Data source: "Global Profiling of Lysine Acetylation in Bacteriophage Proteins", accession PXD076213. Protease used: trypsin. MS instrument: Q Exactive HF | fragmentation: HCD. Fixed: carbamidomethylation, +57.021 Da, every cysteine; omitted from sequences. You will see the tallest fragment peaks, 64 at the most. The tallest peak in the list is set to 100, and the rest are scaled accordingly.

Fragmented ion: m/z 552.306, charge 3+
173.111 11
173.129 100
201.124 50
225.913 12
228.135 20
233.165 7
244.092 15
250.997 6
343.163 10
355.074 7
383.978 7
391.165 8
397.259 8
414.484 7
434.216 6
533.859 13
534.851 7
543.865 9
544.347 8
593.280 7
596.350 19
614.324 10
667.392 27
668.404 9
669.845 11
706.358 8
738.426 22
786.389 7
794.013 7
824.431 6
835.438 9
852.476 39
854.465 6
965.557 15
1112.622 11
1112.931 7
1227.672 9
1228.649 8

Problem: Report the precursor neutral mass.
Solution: Neutral mass: 1653.896 Da; formula: (m/z − 1.00728) × 3.

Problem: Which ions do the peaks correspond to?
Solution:
  397.26 y3
  596.35 y5
  667.39 y6
  738.43 y7
  852.48 y8
  965.56 y9
  1112.62 y10
  1227.67 y11
  614.32 y11++
  201.12 b2
  835.44 y8-NH3
  669.85 y12-NH3++
  786.39 b7-NH3
  173.13 a2
  228.14 int VQ
  244.09 int QD
  343.16 int VQD
  391.17 int QDF

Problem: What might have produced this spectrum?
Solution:
  SLVQDFINAAAQHIK	confident, 99%

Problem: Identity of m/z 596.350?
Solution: m/z 596.350 is y5: the last 5 residues (AQHIK), charge 1+.

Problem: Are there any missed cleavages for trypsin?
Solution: Missed cleavages: none.

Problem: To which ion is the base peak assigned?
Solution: The m/z 173.129 peak is a2, meaning the first 2 residues (SL), charge 1+, minus CO.